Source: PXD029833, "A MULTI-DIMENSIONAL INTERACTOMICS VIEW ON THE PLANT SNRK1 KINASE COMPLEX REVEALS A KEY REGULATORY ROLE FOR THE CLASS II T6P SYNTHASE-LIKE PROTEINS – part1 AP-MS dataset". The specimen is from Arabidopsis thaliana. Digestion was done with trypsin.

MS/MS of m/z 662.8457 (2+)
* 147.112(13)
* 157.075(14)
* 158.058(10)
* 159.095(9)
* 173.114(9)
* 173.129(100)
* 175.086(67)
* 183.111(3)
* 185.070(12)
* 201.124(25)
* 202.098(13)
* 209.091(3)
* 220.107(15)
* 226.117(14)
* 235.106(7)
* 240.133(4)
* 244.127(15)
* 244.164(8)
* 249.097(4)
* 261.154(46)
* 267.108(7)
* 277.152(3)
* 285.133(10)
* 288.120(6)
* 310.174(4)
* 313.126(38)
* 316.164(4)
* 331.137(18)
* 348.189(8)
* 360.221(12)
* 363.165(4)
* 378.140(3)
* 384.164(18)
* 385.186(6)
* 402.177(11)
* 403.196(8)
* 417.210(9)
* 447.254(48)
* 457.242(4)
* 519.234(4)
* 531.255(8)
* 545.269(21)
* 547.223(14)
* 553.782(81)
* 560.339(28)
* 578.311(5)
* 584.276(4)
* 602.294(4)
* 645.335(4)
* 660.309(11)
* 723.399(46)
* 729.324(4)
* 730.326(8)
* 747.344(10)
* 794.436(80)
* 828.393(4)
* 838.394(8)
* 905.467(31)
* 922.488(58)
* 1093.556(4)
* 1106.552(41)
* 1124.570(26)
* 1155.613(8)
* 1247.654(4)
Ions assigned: 147.112 [y1], 173.129 [a2], 183.111 [b2-H2O], 201.124 [b2], 235.106 [internal AY], 244.127 [y2-NH3], 261.154 [y2], 277.152 [internal YL], 316.164 [internal LW[Oxidation]], 331.137 [internal W[Oxidation]Q], 348.189 [internal AYL], 360.221 [y3], 363.165 [internal QAY], 385.186 [b3-H2O], 402.177 [internal W[Oxidation]QA], 403.196 [b3], 447.254 [y4], 531.255 [b4], 553.782 [y9-H2O²⁺], 560.339 [y5], 584.276 [b5-H2O], 602.294 [b5], 723.399 [y6], 747.344 [b6-H2O], 794.436 [y7], 905.467 [y8-NH3], 922.488 [y8], 1106.552 [y9-H2O], 1124.570 [y9]
Suggested sequence: SLW[Oxidation]QAYLSVNK
Certainty: strong, 90%
Modified residues: oxidation on W3 | Precursor error: -4.1 ppm | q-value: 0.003 | Order not fixed by the main ion series: S1-L2